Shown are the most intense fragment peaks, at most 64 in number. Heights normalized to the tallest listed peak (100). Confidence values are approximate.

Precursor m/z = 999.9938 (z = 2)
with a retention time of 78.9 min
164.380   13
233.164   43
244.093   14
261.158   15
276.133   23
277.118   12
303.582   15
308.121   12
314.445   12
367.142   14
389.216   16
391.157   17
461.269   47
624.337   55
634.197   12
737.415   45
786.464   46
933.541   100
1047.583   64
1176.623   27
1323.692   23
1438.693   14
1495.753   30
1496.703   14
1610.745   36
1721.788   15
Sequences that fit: {"LFQDGDFENPVLYSGAVK": "99%"}
Calculated mass: 1997.9735 Da | Cleavages seen: 11 of 17 | Species: Bos taurus
Fragment annotation: 461.269 -> y5, 624.337 -> y6, 737.415 -> y7, 933.541 -> y9, 1047.583 -> y10, 1176.623 -> y11, 1323.692 -> y12, 1438.693 -> y13, 1495.753 -> y14, 1610.745 -> y15, 261.158 -> b2, 389.216 -> b3, 1721.788 -> y16-NH3, 233.164 -> a2, 244.093 -> internal QD, 276.133 -> internal FQ, 277.118 -> internal FE, 308.121 -> internal YSG, 391.157 -> internal FQD

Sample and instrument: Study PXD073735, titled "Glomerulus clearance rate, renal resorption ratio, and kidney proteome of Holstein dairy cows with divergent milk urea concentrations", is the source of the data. Taxonomy: Bos taurus. Conditions of this sample: strain: German Holstein; material: kidney cortex and medulla; medium: total mixed ration, 15% crude protein. The protease here was trypsin. The spectra were recorded on Q Exactive HF.